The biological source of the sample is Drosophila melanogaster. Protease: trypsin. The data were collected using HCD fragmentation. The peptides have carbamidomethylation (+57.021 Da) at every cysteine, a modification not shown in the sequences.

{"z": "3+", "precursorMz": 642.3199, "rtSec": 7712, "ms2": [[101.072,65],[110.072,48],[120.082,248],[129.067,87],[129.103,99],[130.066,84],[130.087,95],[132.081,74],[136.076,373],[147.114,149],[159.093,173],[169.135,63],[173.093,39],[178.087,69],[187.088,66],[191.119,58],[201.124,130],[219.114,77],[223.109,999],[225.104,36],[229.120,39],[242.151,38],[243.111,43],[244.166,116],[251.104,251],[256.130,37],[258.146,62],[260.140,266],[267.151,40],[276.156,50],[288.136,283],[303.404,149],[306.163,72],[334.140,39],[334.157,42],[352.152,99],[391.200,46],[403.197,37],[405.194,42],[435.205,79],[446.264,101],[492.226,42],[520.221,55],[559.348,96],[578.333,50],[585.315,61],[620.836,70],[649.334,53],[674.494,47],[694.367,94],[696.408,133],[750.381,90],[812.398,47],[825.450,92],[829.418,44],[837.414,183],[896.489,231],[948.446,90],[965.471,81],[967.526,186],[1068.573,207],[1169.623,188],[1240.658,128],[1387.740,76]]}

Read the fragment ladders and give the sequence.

In neutral form, the 3+ precursor at m/z 642.3199 has a mass of 1923.938 Da.

y ladder (C-terminus first), start = water + proton (19.018):
y1 147.114: +128.096 = K
y2 276.156: +129.042 = E
y4 446.264: +170.108 = a gap, perhaps A + V, or G + L/I
y5 559.348: +113.084 = L/I
y6 696.408: +137.060 = H
y7 825.450: +129.042 = E
y8 896.489: +71.039 = A
y9 967.526: +71.037 = A
y10 1068.573: +101.047 = T
y11 1169.623: +101.050 = T
y12 1240.658: +71.035 = A
y13 1387.740: +147.082 = F
Final y -> MH+: 537.21 = residues left unassigned

Series: b; read from: N-terminus; start: a proton (1.007):
b2 251.104: +250.097 = a gap, perhaps S + Y
b3 352.152: +101.048 = T

Given the precursor mass, the b ion at 352.152 and the y ion at 1387.740 break bonds that are 186.06 apart: W

From these steps alone: {250.097}TWFATTAAEHL{170.108}EK. L is written for L/I.

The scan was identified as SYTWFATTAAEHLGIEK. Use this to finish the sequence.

The gap of 250.097 is SY, calculated 250.095.
The gap of 170.108 is GI, calculated 170.106.
The peptide's calculated mass is 1923.937 Da.

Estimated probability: 99%
Annotation:
| m/z | ion |
|---|---|
| 147.114 | y1 +K |
| 276.156 | y2 +E |
| 446.264 | y4 +GI |
| 559.348 | y5 +L |
| 696.408 | y6 +H |
| 825.450 | y7 +E |
| 896.489 | y8 +A |
| 967.526 | y9 +A |
| 1068.573 | y10 +T |
| 1169.623 | y11 +T |
| 585.315 | y11^2+ |
| 1240.658 | y12 +A |
| 620.836 | y12^2+ |
| 1387.740 | y13 +F |
| 694.367 | y13^2+ |
| 251.104 | b2 +SY |
| 352.152 | b3 +T |
| 129.103 | y1-H2O |
| 130.087 | y1-NH3 |
| 258.146 | y2-H2O |
| 829.418 | y15-NH3^2+ |
| 334.140 | b3-H2O |
| 520.221 | b4-H2O |
| 223.109 | a2 |
| 173.093 | int AT |
| 191.119 | int FA-CO |
| 219.114 | int FA |
| 260.140 | int TW-CO |
| 288.136 | int TW |
| 306.163 | int WF-CO |
| 334.157 | int WF |
| 405.194 | int WFA |
| 435.205 | int TWF |
| 110.072 | imm(H) |
| 120.082 | imm(F) |
| 136.076 | imm(Y) |
| 159.093 | imm(W) |